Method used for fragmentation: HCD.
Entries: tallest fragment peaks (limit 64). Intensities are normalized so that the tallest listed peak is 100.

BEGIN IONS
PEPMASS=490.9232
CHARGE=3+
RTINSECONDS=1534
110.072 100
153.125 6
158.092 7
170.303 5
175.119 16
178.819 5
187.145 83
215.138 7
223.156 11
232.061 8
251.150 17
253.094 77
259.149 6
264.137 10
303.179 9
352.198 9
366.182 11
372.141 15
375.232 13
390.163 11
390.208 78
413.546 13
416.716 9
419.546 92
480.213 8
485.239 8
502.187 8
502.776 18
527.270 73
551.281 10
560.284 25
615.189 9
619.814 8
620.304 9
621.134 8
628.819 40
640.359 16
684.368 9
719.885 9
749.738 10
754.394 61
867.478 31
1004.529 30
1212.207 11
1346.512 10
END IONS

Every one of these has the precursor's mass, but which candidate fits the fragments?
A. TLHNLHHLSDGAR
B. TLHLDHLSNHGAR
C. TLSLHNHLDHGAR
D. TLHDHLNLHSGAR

D fits best. b and y ion matches: 6 for A, 7 for B, 4 for C and 14 for D.

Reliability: firm, 99%
Explained peaks: {"110.072": "imm H", "158.092": "y1-NH3", "175.119": "y1", "187.145": "a2", "215.138": "b2", "223.156": "int. LH-CO", "251.150": "int. LH", "253.094": "int. HD", "264.137": "y5^2", "303.179": "y3", "352.198": "b3", "390.208": "y4", "419.546": "y11^3", "502.776": "y9^2", "527.270": "y5", "551.281": "y10-H2O^2", "560.284": "y10^2", "619.814": "y11-H2O^2", "620.304": "y11-NH3^2", "628.819": "y11^2", "640.359": "y6", "754.394": "y7", "867.478": "y8", "1004.529": "y9"}